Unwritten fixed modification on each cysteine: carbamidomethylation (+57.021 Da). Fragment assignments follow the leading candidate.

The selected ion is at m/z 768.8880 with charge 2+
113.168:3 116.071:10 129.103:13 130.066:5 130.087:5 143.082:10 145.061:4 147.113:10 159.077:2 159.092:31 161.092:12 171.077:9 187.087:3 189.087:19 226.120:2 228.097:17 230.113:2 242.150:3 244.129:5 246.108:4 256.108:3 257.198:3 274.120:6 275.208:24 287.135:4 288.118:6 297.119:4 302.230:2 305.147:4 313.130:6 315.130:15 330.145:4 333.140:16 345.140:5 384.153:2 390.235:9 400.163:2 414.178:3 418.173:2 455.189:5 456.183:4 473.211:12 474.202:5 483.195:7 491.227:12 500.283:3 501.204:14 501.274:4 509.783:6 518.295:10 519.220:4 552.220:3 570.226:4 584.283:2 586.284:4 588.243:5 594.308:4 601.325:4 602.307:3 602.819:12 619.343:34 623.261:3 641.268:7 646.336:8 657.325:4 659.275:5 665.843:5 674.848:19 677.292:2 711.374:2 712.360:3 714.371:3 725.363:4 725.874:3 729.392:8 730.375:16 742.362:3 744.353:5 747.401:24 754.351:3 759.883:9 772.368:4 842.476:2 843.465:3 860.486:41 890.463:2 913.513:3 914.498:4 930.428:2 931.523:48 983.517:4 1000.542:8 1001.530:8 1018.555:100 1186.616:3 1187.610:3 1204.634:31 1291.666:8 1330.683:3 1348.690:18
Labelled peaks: 147.113 -> y1 +K, 275.208 -> y2 +K, 390.235 -> y3 +D, 518.295 -> y4 +Q, 619.343 -> y5 +T, 747.401 -> y6 +Q, 860.486 -> y7 +L, 931.523 -> y8 +A, 1018.555 -> y9 +S, 509.783 -> y9^2, 1204.634 -> y10 +W, 602.819 -> y10^2, 1291.666 -> y11 +S, 646.336 -> y11^2, 1348.690 -> y12 +G, 674.848 -> y12^2, 189.087 -> b2 +ST, 246.108 -> b3 +G, 333.140 -> b4 +S, 519.220 -> b5 +W, 677.292 -> b7 +SA, 129.103 -> y1-H2O, 130.087 -> y1-NH3, 257.198 -> y2-H2O, 500.283 -> y4-H2O, 601.325 -> y5-H2O, 729.392 -> y6-H2O, 730.375 -> y6-NH3, 842.476 -> y7-H2O, 843.465 -> y7-NH3, 913.513 -> y8-H2O, 914.498 -> y8-NH3, 1000.542 -> y9-H2O, 1001.530 -> y9-NH3, 1186.616 -> y10-H2O, 1187.610 -> y10-NH3, 594.308 -> y10-NH3^2, 1330.683 -> y12-H2O, 665.843 -> y12-H2O^2, 171.077 -> b2-H2O, 228.097 -> b3-H2O, 315.130 -> b4-H2O, 588.243 -> b6-H2O, 659.275 -> b7-H2O, 772.368 -> b8-H2O, 161.092 -> a2, 305.147 -> a4, 491.227 -> a5, 759.883 -> parent-H2O^2, 145.061 -> internal-GS, 159.077 -> internal-TG, 230.113 -> internal-QT, 242.150 -> internal-LQ, 244.129 -> internal-DK, 256.108 -> internal-SW-H2O, 274.120 -> internal-SW, 345.140 -> internal-TQD, 418.173 -> internal-GSWS, 159.092 -> imm(W)
Assignment: STGSWSALQTQDKK (confidence 99%)
Chemical formula: C65H105N19O24; Explained intensity: 79%; Neutral mass: 1535.761 Da; Order not shown by the fragments: S1-T2

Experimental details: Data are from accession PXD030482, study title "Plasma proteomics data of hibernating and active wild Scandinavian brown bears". The sample was obtained from Ursus arctos arctos. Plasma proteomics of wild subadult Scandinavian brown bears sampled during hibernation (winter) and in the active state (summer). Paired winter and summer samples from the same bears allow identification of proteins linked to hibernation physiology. Proteins were digested with trypsin. Run on Q Exactive HF, fragmented with HCD.